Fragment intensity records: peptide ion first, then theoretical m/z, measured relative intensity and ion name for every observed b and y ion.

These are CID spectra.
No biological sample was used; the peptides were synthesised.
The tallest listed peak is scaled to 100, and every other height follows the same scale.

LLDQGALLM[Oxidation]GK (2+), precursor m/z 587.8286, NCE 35
204.134 5 y2
227.175 20 b2
289.173 1 y5(2+)
342.202 13 b3
351.170 24 y3
353.202 2 y7(2+)
417.231 2 y8(2+)
464.254 31 y4
470.261 14 b4
474.745 22 y9(2+)
527.282 6 b5
531.287 15 y10(2+)
577.338 25 y5
598.320 5 b6
648.375 14 y6
705.396 55 y7
711.404 13 b7
824.488 14 b8
833.455 21 y8
948.482 100 y9
971.523 11 b9
1028.544 2 b10
1061.566 3 y10

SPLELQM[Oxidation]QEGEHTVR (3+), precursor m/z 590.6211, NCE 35
175.119 4 y1
185.092 3 b2
188.121 1 y3(2+)
256.651 3 y4(2+)
274.187 3 y2
298.176 12 b3
349.683 14 y6(2+)
375.235 6 y3
414.204 2 y7(2+)
427.219 29 b4
478.233 10 y8(2+)
512.294 13 y4
540.303 25 b5
551.751 22 y9(2+)
615.780 29 y10(2+)
641.337 8 y5
668.361 13 b6
672.322 100 y11(2+)
698.314 18 b12(2+)
698.358 18 y6
736.844 86 y12(2+)
748.838 3 b13(2+)
793.386 76 y13(2+)
798.372 5 b14(2+)
815.397 8 b7
827.401 8 y7
841.912 2 y14(2+)
943.455 5 b8
955.459 4 y8
1072.498 3 b9
1258.562 2 b11

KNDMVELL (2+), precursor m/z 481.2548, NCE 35
132.102 1 y1
243.145 4 b2
245.110 31 b4(2+)
245.186 31 y2
294.644 1 b5(2+)
358.172 2 b3
359.165 3 b6(2+)
374.229 31 y3
415.707 82 b7(2+)
489.213 6 b4
588.281 52 b5
604.337 1 y5
717.324 69 b6
719.364 1 y6
830.408 100 b7
833.407 1 y7

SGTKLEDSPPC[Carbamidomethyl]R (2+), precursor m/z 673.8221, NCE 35
246.108 1 b3
308.669 1 b6(2+)
335.150 1 y2
366.161 1 y6(2+)
366.182 1 b7(2+)
374.203 2 b4
409.698 1 b8(2+)
432.202 4 y3
458.225 1 b9(2+)
487.224 13 y8(2+)
487.287 13 b5
506.751 1 b10(2+)
529.255 30 y4
551.271 12 y9(2+)
601.795 7 y10(2+)
616.287 100 y5
616.330 100 b6
630.306 2 y11(2+)
731.314 72 y6
731.357 72 b7
818.389 12 b8
860.357 35 y7
915.442 1 b9
973.441 31 y8
1012.495 1 b10
1101.536 2 y9
1172.525 2 b11
1202.583 1 y10

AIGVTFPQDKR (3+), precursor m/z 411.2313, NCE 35
152.111 2 y2(2+)
175.119 1 y1
185.128 100 b2
209.624 1 y3(2+)
242.150 6 b3
303.214 10 y2
322.180 4 y5(2+)
341.218 23 b4
395.714 12 y6(2+)
418.241 1 y3
442.266 3 b5
446.238 68 y7(2+)
495.772 23 y8(2+)
529.287 1 b10(2+)
546.299 1 y4
580.825 5 y10(2+)
589.334 5 b6
643.352 2 y5
686.387 1 b7
790.421 1 y6
891.468 1 y7
929.473 1 b9

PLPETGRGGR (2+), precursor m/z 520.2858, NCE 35
175.119 2 y1
211.144 5 b2
232.140 1 y2
251.646 1 y5(2+)
289.162 2 y3
302.170 8 y6(2+)
308.197 1 b3
366.691 1 y7(2+)
376.208 1 b7(2+)
415.217 100 y8(2+)
433.230 1 b9(2+)
437.239 2 b4
445.263 1 y4
471.759 14 y9(2+)
502.284 11 y5
538.287 1 b5
595.309 1 b6
603.332 7 y6
732.375 1 y7
751.410 2 b7
808.431 1 b8
829.427 16 y8
865.453 3 b9
942.512 1 y9

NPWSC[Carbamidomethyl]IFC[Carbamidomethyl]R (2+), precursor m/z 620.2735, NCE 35
175.119 1 y1
212.103 2 b2
298.155 1 y4(2+)
335.150 21 y2
378.170 2 y5(2+)
398.182 22 b3
421.686 1 y6(2+)
482.218 47 y3
485.214 13 b4
514.726 61 y7(2+)
563.252 100 y8(2+)
595.302 18 y4
645.245 2 b5
755.333 40 y5
758.329 10 b6
842.365 81 y6
905.397 6 b7
1028.444 20 y7
1065.428 4 b8
1125.497 1 y8

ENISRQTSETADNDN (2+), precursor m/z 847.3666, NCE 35
244.093 1 b2
248.088 2 y2
357.177 3 b3
362.131 10 y3
415.212 1 b7(2+)
444.209 1 b4
477.158 23 y4
548.195 21 y5
573.773 2 b10(2+)
600.310 14 b5
609.291 2 b11(2+)
625.766 1 y11(2+)
649.242 63 y6
666.805 6 b12(2+)
669.282 3 y12(2+)
723.826 17 b13(2+)
725.824 8 y13(2+)
728.369 19 b6
778.285 21 y7
781.340 65 b14(2+)
829.416 100 b7
865.317 23 y8
916.448 29 b8
966.365 15 y9
1045.491 90 b9
1094.423 10 y10
1146.539 46 b10
1217.576 61 b11
1250.524 7 y11
1332.603 25 b12
1337.556 14 y12
1446.646 4 b13
1450.641 2 y13
1561.672 1 b14